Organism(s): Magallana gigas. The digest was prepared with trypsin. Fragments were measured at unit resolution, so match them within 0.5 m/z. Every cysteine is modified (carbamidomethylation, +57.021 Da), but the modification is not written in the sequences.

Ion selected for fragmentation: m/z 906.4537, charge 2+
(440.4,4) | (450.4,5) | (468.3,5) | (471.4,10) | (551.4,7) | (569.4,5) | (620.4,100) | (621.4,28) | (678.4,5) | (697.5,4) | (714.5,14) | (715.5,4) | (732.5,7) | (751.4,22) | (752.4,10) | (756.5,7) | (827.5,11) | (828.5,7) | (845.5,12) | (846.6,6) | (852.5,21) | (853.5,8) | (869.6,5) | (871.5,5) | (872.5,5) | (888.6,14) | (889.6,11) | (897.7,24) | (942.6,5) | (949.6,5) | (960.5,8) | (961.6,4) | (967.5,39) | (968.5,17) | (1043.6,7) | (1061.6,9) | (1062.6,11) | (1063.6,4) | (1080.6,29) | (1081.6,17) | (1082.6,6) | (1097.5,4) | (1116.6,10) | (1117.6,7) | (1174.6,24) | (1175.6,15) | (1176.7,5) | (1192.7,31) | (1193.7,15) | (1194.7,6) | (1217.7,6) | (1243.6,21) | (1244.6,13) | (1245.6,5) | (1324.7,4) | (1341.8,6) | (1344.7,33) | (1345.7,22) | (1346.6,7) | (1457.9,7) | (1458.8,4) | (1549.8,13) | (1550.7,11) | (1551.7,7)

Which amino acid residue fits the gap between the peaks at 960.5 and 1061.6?
The gap comes to 101.1. The residue that fits is threonine (T), residue mass 101.0.

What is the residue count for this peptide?
16 residues in total.

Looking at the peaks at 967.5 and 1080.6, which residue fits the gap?
The match is leucine or isoleucine (L/I): gap 113.1, residue mass 113.1.

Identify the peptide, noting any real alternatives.
GPSLITYLDTMPSFNR
P(correct): 99%
Also possible: nothing close

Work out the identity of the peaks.
mz,ion
620.4,y5
967.5,y8
1344.7,y11
1192.7,b11
1080.6,y9
621.4,y5 isotope
1174.6,b11-H2O
897.7,prec-H2O^2
1345.7,y11 isotope
751.4,y6
852.5,y7
1243.6,y10
968.5,y8 isotope
1081.6,y9 isotope
1193.7,b11 isotope
1175.6,b11-H2O isotope
714.5,b7-H2O
1244.6,y10 isotope
845.5,b8
827.5,b8-H2O
1062.6,y9-H2O
752.4,y6 isotope
1061.6,b10
960.5,b9
853.5,y7 isotope
1043.6,b10-H2O
551.4,b6-H2O
732.5,b7
1457.9,y12
846.6,b8 isotope
468.3,b5
569.4,b6
949.6,y8-H2O
450.4,b5-H2O
942.6,b9-H2O
961.6,b9 isotope
715.5,b7-H2O isotope
1458.8,y12 isotope
440.4,a5

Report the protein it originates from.
Eukaryotic peptide chain release factor GTP-binding subunit ERF3B (CGI_10011160, K1RCY7), residues 339 to 354 (other genes whose proteins hold it: 3).

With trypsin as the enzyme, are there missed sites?
None were missed.

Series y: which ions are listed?
y5, y6, y7, y8, y9, y10, y11 and y12.

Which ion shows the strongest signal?
What appears at m/z 620.4 is y5, namely the last 5 residues (PSFNR), charge 1+.